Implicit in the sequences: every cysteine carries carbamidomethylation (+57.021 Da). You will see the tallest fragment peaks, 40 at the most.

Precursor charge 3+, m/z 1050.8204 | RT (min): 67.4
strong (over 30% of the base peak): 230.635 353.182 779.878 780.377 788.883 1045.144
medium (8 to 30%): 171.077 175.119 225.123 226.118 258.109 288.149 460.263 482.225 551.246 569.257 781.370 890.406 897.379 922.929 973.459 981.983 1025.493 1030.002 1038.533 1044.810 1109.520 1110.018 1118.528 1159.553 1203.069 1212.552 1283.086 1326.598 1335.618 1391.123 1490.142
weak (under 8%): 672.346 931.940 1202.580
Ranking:
* [Gln->pyro-Glu]-QLQESCSVCLTGLDGFRQQQQEDRER (prob. 90%)
Modifications: cyclisation to pyroglutamate on the N-terminus
Monoisotopic mass: 3149.4255 Da
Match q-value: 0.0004
Measured neutral mass: 3149.439 Da
Order taken from the database: Q1-L2, C6-V8, C9-D14, G15-E22, R24-E25
Matched peaks: y12++ = 788.883, p-NH3+++ = 1045.144, b3+ = 353.182, y3++ = 230.635, y12-NH3++ = 780.377, y12-H2O++ = 779.878, b4+ = 482.225, y18-NH3++ = 1110.018, b5+ = 569.257, y1+ = 175.119, p-H2O+++ = 1044.810, y16-NH3++ = 973.459, y20-NH3++ = 1203.069, y22-NH3++ = 1326.598, y3+ = 460.263, y4++ = 288.149, b8-H2O+ = 897.379, y21-NH3++ = 1283.086, int QE = 258.109, y18++ = 1118.528, y23-NH3++ = 1391.123, y18-H2O++ = 1109.520, y15-NH3++ = 922.929, b5-H2O+ = 551.246, b2+ = 225.123, y17-NH3++ = 1030.002, y19-NH3++ = 1159.553, y20-H2O++ = 1202.580

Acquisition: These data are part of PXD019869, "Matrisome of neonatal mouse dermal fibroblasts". The analysed material came from Mus musculus. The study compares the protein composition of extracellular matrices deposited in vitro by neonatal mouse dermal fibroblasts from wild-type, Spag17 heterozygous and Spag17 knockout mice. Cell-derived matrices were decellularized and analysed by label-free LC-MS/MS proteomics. Sample conditions: material: extracellular matrix deposited by neonatal dermal fibroblasts; genotype: Spag17 heterozygous; extract: decellularized matrix, urea solubilized, deglycosylated, Lys-C/trypsin digest. The protease here was trypsin. Mass spectrometer: LTQ Orbitrap Velos.